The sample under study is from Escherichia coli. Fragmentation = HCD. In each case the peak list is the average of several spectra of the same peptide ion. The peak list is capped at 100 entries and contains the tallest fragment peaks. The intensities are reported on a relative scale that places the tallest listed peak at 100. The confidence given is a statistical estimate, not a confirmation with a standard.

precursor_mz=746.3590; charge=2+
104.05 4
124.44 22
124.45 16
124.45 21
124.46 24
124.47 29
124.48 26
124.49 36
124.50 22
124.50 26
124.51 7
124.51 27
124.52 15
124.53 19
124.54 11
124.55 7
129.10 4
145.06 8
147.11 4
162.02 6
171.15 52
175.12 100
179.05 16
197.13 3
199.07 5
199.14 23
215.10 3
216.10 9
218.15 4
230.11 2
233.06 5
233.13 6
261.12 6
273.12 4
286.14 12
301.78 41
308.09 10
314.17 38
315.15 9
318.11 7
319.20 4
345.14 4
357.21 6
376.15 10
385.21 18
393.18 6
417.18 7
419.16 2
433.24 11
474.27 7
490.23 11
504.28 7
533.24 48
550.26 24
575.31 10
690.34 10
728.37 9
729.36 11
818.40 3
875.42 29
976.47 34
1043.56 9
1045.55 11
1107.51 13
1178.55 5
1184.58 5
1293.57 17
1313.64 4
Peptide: VVDAMTGQDAANTAK [confident]
PTMs: none
Chemical formula: C60H102N18O24S
Theoretical neutral mass: 1490.7035 Da
Explained intensity: 32%
Bond coverage: 13 of 14
Species: Escherichia coli
Order not fixed by the main ion series: none
Fragment annotation: 147.11 = y1, 218.15 = y2, 319.20 = y3, 433.24 = y4, 504.28 = y5, 575.31 = y6, 690.34 = y7, 818.40 = y8, 875.42 = y9, 976.47 = y10, 1107.51 = y11, 1178.55 = y12, 1293.57 = y13, 199.14 = b2, 314.17 = b3, 385.21 = b4, 129.10 = y1-H2O, 171.15 = a2, 357.21 = a4, 286.14 = internal VDA, 318.11 = internal DAM, 417.18 = internal VDAM, 419.16 = internal DAMT, 104.05 = imm M